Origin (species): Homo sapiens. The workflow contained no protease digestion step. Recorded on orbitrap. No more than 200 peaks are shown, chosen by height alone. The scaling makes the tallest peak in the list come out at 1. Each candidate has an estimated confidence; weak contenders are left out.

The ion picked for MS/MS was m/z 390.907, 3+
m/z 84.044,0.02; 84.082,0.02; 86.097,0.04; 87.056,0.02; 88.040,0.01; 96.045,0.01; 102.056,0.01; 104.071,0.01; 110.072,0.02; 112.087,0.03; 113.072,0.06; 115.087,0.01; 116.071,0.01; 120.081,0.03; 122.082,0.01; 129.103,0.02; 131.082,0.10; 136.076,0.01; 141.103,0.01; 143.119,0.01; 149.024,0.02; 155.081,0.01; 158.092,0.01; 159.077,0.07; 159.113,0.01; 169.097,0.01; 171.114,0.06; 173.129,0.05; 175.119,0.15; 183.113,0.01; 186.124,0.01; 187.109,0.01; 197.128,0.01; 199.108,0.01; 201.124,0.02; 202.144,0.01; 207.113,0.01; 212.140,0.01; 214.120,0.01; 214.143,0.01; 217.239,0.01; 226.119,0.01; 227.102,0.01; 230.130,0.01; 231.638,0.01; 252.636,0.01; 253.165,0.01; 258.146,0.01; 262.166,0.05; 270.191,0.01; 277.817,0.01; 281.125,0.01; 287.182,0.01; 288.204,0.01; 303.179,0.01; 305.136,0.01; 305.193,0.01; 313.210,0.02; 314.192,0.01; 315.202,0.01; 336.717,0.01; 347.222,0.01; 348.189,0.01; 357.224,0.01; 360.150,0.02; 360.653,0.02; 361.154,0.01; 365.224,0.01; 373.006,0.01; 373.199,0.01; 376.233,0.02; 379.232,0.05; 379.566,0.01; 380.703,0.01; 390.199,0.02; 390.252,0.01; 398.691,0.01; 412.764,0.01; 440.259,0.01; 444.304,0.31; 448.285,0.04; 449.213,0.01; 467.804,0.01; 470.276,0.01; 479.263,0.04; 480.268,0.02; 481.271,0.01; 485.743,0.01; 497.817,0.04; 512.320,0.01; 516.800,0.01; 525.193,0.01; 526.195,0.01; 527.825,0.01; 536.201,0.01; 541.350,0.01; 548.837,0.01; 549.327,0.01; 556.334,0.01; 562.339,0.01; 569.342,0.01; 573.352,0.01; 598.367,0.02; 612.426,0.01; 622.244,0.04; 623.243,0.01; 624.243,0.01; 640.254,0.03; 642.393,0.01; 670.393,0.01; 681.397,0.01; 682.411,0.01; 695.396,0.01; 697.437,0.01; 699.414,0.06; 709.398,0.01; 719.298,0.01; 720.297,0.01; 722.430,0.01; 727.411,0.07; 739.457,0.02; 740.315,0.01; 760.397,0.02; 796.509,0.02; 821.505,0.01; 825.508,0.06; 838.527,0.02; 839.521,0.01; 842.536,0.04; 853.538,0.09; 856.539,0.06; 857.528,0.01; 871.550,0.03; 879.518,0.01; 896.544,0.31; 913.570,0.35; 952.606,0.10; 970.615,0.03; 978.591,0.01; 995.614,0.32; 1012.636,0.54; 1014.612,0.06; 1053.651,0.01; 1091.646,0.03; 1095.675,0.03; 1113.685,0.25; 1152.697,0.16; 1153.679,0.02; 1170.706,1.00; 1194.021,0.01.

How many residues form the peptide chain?
10 residues.

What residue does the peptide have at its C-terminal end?
Residue: arginine (R).

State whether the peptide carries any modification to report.
Modifications to report: none.

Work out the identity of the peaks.
175.119 [y1], 444.304 [y3], 573.352 [y4], 365.224 [y5++], 842.536 [y6], 913.570 [y7], 305.193 [y7+++], 1012.636 [y8], 1113.685 [y9], 159.077 [b2], 258.146 [b3], 598.367 [b6], 727.411 [b7], 158.092 [y1-NH3], 313.210 [y2-H2O], 314.192 [y2-NH3], 214.143 [y3-NH3++], 825.508 [y6-NH3], 412.764 [y6-H2O++], 896.544 [y7-NH3], 448.285 [y7-H2O++], 995.614 [y8-NH3], 497.817 [y8-H2O++], 1095.675 [y9-H2O], 548.837 [y9-NH3++], 709.398 [b7-H2O], 978.591 [b9-H2O], 131.082 [a2], 699.414 [a7], 1170.706 [p], 143.119 [int VA-CO], 171.114 [int VA], 173.129 [int TV-CO], 183.113 [int TV-H2O], 201.124 [int TV], 270.191 [int LR], 512.320 [int LREI], 84.044 [Imm-E-H2O], 86.097 [Imm-L/I], 102.056 [Imm-E], 112.087 [Imm-R-NH3]

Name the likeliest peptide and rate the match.
GTVALREIRR [99%]